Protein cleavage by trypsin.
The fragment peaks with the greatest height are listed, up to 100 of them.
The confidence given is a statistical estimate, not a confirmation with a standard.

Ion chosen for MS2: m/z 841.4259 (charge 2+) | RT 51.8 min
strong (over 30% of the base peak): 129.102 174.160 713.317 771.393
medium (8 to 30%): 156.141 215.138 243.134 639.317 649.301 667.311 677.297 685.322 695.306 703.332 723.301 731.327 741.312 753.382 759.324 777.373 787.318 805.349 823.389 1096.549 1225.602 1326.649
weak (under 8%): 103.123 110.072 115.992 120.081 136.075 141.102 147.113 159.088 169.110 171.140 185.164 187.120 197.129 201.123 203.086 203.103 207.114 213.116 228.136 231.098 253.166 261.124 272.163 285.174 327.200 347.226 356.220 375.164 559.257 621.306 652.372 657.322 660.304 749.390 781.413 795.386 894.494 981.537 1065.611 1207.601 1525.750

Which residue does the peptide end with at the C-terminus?
Lysine, written K.

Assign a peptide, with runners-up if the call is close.
LELTEN(+0.98)SLEFSALSK
ID confidence: 0.99
Alternatives: none close

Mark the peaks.
120.081 → immonium F
129.102 → y1-H2O
147.113 → y1
215.138 → a2
243.134 → b2
347.226 → y3
356.220 → b3
652.372 → y6
781.413 → y7
894.494 → y8
981.537 → y9
1096.549 → y10
1207.601 → y11-H2O
1225.602 → y11
1326.649 → y12

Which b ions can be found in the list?
b2 and b3.

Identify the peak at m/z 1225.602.
The ion observed at m/z 1225.602 is y11. It represents the last 11 residues (ENSLEFSALSK), charge 1+.

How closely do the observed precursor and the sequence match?
With a calculated m/z of 841.4302, the error comes to -5.1 ppm.